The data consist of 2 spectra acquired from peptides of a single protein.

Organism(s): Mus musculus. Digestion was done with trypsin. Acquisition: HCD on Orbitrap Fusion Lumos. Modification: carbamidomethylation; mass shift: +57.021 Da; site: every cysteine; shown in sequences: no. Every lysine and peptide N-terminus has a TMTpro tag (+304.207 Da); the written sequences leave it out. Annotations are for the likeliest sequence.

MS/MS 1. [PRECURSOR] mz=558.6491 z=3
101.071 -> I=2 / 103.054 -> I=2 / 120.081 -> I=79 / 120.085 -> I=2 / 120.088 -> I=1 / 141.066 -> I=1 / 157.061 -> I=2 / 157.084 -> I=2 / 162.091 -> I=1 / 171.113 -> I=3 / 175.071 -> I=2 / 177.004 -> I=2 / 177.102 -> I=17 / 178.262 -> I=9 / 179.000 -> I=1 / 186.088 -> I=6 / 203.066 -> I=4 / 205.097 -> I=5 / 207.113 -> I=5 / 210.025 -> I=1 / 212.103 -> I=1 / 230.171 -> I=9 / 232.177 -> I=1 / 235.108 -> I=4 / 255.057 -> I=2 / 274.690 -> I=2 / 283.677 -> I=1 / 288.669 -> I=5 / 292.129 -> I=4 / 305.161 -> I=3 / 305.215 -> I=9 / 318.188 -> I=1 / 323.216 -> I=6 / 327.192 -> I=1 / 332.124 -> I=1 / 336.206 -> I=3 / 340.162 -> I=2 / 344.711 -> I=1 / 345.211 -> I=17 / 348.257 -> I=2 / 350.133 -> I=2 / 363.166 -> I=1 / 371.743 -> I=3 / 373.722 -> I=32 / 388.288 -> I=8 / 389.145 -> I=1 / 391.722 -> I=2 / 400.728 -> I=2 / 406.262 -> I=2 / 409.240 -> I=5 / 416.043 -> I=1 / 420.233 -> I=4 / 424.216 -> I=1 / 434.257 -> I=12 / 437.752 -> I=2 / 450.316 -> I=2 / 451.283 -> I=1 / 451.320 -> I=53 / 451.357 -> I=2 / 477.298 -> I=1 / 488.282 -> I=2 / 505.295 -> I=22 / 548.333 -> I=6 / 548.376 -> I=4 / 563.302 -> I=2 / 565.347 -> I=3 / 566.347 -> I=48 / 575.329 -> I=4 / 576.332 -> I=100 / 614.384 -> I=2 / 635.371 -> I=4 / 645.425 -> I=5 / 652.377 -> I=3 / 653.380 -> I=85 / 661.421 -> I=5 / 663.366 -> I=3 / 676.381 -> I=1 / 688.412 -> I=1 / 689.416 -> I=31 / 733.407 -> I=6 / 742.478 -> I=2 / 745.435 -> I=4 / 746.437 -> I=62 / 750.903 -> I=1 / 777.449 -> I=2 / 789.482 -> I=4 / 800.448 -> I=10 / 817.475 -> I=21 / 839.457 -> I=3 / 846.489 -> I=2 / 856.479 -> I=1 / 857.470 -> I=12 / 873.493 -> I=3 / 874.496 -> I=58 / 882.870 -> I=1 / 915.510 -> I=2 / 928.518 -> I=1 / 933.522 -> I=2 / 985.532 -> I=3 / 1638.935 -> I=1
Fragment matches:
y_1	451.32
y_2	566.35
y_2++	283.68
y_3	653.38
y_3++	327.19
y_4	800.45
y_4++	400.73
y_5	857.47
y_7	985.53
b_1	434.26
b_2	505.30
b_3	576.33
b_4	689.42
b_5	746.44
b_6	817.48
b_7	874.50
y_3-H2O	635.37
y_3-H2O++	318.19
y_4-H2O++	391.72
y_5-H2O	839.46
y_5-H2O++	420.23
b_7-H2O	856.48
a_1	406.26
a_2	477.30
a_3	548.33
a_4	661.42
a_6	789.48
internal LG	171.11
internal SD-CO	175.07
internal GF-CO	177.10
internal GAG	186.09
internal SD	203.07
internal GF	205.10
internal FS-CO	207.11
internal FS	235.11
internal GFS	292.13
internal FSD-H2O	332.12
internal FSD	350.13
internal AGFS	363.17
immonium F	120.08
whole tag	305.22
Shortlist:
1) EAALGAGFSDK: 0.99

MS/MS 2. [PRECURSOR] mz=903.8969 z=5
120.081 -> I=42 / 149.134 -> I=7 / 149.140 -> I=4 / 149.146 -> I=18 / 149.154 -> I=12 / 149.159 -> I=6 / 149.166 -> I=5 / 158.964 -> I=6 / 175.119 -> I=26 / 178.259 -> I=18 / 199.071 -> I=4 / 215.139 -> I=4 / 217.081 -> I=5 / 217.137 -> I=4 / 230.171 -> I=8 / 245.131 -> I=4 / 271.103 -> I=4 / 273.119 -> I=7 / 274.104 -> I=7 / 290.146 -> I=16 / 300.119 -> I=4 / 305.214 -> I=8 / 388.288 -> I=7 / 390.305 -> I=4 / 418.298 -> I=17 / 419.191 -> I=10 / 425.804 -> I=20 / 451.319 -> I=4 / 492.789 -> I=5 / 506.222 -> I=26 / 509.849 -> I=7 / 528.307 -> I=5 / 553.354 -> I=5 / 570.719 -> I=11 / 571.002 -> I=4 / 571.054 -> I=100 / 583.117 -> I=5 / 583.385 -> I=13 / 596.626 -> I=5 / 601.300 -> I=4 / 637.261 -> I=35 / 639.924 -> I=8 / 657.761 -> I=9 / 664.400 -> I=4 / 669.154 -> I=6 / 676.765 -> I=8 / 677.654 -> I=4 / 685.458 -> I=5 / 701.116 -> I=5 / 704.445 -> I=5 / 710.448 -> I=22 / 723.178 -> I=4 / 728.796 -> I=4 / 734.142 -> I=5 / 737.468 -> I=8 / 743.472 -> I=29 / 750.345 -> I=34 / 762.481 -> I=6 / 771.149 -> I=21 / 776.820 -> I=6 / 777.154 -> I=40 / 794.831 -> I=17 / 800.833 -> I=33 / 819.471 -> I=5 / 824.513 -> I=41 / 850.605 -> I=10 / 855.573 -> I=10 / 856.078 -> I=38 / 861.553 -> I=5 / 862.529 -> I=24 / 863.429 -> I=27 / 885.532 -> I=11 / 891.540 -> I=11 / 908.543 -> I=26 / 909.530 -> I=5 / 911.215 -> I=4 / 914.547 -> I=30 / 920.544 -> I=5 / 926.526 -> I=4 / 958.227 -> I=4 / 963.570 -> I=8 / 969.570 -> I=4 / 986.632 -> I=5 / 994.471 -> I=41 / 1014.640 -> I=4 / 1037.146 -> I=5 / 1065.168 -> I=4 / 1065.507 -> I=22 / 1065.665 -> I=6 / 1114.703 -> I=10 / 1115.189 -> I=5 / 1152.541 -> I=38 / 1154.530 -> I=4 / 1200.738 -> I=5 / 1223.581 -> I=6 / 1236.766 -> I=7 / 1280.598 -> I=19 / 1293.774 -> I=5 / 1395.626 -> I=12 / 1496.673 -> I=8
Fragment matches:
y_1	175.12
y_2	290.15
y_3	419.19
y_4	506.22
y_5	637.26
y_6	750.35
y_7	863.43
y_8	994.47
y_9	1065.51
y_10	1152.54
y_11	1223.58
y_12	1280.60
y_13	1395.63
y_14	1496.67
b_1	418.30
b_2	850.61
b_2++	425.80
b_4++	509.85
b_5++	583.39
b_6++	639.92
b_7++	856.08
b_7+++	571.05
b_9+++	657.76
b_10++	1014.64
b_10+++	676.77
b_11++	1065.17
b_11+++	710.45
b_12++	1114.70
b_12+++	743.47
b_13+++	777.15
b_14++	1200.74
b_14+++	800.83
b_15+++	824.51
b_16+++	862.53
b_17+++	891.54
b_18+++	920.54
b_19+++	969.57
y_2-NH3	273.12
a_1	390.31
internal TD-H2O	199.07
internal LT	215.14
internal TD	217.08
internal ML-CO	217.14
internal ML	245.13
internal TDG	274.10
internal PAFIK	861.55
immonium F	120.08
whole tag	305.21
b_11++ iso1	1065.67
Shortlist:
1) LKPAFIKPYGTVTAANSSFLTDGASAMLIMSEDR: 0.99

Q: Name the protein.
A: Trifunctional enzyme subunit beta, mitochondrial (Hadhb, Q99JY0).

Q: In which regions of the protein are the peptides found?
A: EAALGAGFSDK (119-129), LKPAFIKPYGTVTAANSSFLTDGASAMLIMSEDR (293-326).

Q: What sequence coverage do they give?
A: Residues covered: 45; residues in the protein: 475; coverage: 9%.